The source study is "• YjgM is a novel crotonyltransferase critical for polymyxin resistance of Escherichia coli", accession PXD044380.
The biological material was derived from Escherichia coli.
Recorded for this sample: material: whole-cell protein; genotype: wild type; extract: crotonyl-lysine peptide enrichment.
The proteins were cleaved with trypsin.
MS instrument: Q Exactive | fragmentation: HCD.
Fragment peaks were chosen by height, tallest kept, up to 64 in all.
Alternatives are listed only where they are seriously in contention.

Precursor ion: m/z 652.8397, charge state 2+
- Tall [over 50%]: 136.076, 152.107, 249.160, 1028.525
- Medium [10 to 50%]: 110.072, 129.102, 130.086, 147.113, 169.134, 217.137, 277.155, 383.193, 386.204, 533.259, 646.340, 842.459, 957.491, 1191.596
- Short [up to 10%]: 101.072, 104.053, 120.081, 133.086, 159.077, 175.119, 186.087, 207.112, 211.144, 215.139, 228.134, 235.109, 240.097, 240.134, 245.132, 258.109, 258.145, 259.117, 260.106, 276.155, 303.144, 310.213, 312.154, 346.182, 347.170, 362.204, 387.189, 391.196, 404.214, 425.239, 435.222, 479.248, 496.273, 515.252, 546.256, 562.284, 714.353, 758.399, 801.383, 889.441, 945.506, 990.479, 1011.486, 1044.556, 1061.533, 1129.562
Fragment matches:
y1	147.113
y2	276.155
y3	404.214
y4	533.259
y5	646.340
y6	842.459
y7	957.491
y7 2+	479.248
y8	1028.525
y9	1191.596
b2	277.155
y1-H2O	129.102
y1-NH3	130.086
y2-H2O	258.145
y3-H2O	386.204
y3-NH3	387.189
y4-H2O	515.252
a2	249.160
internal YA-CO	207.112
internal YA	235.109
internal EQ-H2O	240.097
internal EQ	258.109
internal K[Crotonyl]L	310.213
internal DK[Crotonyl]	312.154
internal ADK[Crotonyl]	383.193
internal DK[Crotonyl]L	425.239
internal ADK[Crotonyl]L	496.273
internal YADK[Crotonyl]	546.256
imm Q	101.072
imm Y	136.076
Best match: IYADK[Crotonyl]LEQEK, probability 99%
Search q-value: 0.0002 | Neutral mass: 1303.665 Da | Order not fixed by the main ion series: none